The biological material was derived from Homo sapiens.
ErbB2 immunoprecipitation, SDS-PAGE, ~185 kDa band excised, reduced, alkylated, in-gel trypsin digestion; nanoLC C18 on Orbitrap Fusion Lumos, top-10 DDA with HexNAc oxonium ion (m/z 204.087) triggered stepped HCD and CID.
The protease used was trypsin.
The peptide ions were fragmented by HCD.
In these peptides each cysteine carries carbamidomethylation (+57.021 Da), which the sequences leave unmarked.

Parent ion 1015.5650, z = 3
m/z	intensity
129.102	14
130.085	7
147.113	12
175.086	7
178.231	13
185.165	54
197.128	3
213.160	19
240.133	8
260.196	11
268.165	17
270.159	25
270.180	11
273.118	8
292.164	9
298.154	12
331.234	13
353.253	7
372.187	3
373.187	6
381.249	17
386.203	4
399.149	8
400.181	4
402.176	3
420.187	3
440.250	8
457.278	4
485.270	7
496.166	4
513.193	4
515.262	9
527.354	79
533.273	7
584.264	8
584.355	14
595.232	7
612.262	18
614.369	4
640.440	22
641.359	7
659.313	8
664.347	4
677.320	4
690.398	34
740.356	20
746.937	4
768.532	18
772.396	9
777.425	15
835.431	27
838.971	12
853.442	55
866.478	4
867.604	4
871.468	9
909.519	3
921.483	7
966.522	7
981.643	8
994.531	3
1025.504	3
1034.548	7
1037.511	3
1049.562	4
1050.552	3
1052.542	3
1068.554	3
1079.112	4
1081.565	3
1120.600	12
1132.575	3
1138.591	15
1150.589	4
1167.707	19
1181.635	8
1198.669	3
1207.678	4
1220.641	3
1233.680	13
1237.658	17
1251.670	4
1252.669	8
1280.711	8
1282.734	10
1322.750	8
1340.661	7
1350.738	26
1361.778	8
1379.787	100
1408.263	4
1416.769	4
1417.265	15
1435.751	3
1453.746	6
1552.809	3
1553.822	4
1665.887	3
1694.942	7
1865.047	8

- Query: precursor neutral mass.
  The expression (m/z − 1.00728) × 3 evaluates to 3043.673 Da.

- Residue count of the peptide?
  Its length is 29 residues.

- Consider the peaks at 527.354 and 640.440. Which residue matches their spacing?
  Difference 113.086, in line with leucine or isoleucine (L/I) (residue mass 113.084).

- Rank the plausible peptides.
  VLGSGAFGTVYKGIW(+15.99)IPDGENVKIPVAIK, very likely

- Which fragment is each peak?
  147.113 (y1+) | 260.196 (y2+) | 331.234 (y3+) | 527.354 (y5+) | 640.440 (y6+) | 768.532 (y7+) | 867.604 (y8+) | 981.643 (y9+) | 1167.707 (y11+) | 584.355 (y11++) | 1282.734 (y12+) | 1379.787 (y13+) | 690.398 (y13++) | 746.937 (y14++) | 1694.942 (y15+) | 1865.047 (y17+) | 1280.711 (y23++) | 1416.769 (y27++) | 213.160 (b2+) | 270.180 (b3+) | 485.270 (b6+) | 1052.542 (b11+) | 1237.658 (b13+) | 1350.738 (b14+) | 1552.809 (b15+) | 1665.887 (b16+) | 129.102 (y1-H2O+) | 130.085 (y1-NH3+) | 1361.778 (y13-H2O+) | 838.971 (y15-H2O++) | 1198.669 (y22-NH3++) | 1408.263 (y27-NH3++) | 772.396 (b9-H2O+) | 871.468 (b10-H2O+) | 1220.641 (b13-NH3+) | 185.165 (a2+) | 457.278 (a6+) | 1322.750 (a14+) | 197.128 (PV internal) | 268.165 (PVA internal) | 273.118 (GSGA internal) | 292.164 (YK internal) | 373.187 (GIW(+15.99) internal) | 381.249 (IPVA internal) | 399.149 (PDGE internal) | 400.181 (GENV internal) | 513.193 (PDGEN internal) | 612.262 (PDGENV internal) | 1553.822 (b15+ M+1)

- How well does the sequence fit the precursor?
  m/z calculated: 1015.5655. Resulting error: -0.5 ppm.

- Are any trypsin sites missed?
  2 in total, after K12 and K23.

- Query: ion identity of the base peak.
  Assignment for m/z 1379.787: y13+, i.e. the last 13 residues (PDGENVKIPVAIK), charge 1+.

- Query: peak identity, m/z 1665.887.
  At m/z 1665.887 the ion is b16+, which denotes the first 16 residues (VLGSGAFGTVYKGIWI), charge 1+.